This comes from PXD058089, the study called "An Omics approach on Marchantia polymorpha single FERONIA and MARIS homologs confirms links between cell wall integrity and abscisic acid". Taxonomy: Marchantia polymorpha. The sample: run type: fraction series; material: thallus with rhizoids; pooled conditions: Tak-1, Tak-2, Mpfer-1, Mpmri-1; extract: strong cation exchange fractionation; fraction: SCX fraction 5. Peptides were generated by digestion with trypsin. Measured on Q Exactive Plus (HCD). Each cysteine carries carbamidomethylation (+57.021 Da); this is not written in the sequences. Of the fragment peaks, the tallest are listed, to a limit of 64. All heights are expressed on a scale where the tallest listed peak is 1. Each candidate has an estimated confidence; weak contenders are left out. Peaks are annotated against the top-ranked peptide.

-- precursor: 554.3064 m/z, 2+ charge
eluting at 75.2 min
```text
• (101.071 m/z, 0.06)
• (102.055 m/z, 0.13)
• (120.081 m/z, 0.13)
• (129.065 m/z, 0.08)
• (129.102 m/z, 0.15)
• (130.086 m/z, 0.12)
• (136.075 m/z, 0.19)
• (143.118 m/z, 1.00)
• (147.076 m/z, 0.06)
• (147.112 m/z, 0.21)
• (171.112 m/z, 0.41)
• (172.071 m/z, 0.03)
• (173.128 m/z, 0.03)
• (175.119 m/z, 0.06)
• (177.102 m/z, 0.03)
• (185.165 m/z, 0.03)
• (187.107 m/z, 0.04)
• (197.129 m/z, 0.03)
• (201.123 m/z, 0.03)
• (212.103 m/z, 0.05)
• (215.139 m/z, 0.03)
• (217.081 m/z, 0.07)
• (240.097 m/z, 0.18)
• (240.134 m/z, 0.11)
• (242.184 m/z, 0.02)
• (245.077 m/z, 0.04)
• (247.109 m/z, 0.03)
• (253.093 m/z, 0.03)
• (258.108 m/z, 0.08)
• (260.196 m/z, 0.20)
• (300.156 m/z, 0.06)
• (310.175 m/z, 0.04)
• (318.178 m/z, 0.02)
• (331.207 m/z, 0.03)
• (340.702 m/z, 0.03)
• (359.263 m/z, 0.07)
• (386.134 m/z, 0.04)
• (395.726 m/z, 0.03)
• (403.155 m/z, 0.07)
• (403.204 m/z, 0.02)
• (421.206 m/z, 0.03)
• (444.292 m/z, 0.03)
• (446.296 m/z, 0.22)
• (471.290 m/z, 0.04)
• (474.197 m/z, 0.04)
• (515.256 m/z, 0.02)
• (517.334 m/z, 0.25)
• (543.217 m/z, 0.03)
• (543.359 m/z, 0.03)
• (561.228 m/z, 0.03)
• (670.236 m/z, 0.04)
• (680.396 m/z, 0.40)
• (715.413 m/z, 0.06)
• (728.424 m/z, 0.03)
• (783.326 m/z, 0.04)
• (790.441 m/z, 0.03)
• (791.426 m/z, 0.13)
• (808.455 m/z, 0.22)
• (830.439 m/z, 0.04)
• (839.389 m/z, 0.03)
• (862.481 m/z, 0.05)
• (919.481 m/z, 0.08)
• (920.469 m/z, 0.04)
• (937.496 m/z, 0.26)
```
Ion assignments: y1 = 147.11 | y2 = 260.20 | y3 = 359.26 | y4 = 446.30 | y5 = 517.33 | y6 = 680.40 | y6 2+ = 340.70 | y7 = 808.46 | y8 = 937.50 | b2 = 171.11 | b3 = 300.16 | y1-H2O = 129.10 | y1-NH3 = 130.09 | y2-H2O = 242.18 | y7-H2O = 790.44 | y7-NH3 = 791.43 | y7-H2O 2+ = 395.73 | y8-H2O = 919.48 | y8-NH3 = 920.47 | a2 = 143.12 | internal-SV = 187.11 | internal-EQ-H2O = 240.10 | internal-EQ = 258.11 | internal-YASV = 421.21 | imm(Q) = 101.07 | imm(E) = 102.06 | imm(Y) = 136.08
Best candidate: GLEQYASVLK
ID confidence: very strong, 99%
Modifications: none; Chemical formula: C50H82N12O16; Calculated monoisotopic mass: 1106.5972 Da; Precursor mass error: +1.0 ppm; Explained intensity: 74%; Source protein: Uncharacterized protein (AXG93_1881s1240, A0A176W5B2); Location: 140-149; Species: Marchantia polymorpha; Observed mass: 1106.598 Da